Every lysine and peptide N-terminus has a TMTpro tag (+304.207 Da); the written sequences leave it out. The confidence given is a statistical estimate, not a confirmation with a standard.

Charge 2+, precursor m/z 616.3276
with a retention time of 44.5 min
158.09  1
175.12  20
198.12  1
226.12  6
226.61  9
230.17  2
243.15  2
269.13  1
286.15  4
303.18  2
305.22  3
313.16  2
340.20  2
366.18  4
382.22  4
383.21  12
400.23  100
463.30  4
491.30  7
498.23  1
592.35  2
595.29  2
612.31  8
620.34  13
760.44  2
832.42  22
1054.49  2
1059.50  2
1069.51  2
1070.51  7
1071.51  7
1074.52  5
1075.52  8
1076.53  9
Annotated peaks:
y1 +R: 175.12
y2 +Q: 303.18
y3 +P: 400.23
y5 +PD: 612.31
b1 +W: 491.30
b2 +E: 620.34
b4 +PD: 832.42
y1-17: 158.09
y2-17: 286.15
y3-18: 382.22
y3-17: 383.21
y4-17: 498.23
y5-17: 595.29
a1: 463.30
a2: 592.35
PQ-28 internal: 198.12
PQ internal: 226.12
tag ion: 305.22
Candidate: WEPDPQR (confidence 99%)
Modified residues: only the fixed ones
Intensity explained: 76%
Taxon: Mus musculus
Measured neutral mass: 1230.641 Da

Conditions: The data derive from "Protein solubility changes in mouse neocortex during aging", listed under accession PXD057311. The sample is from Mus musculus. Conditions of this sample: run type: fraction series; material: neocortex; fraction: basic pH fraction 54. enzyme=trypsin. MS instrument: Orbitrap Exploris 480 | fragmentation: HCD.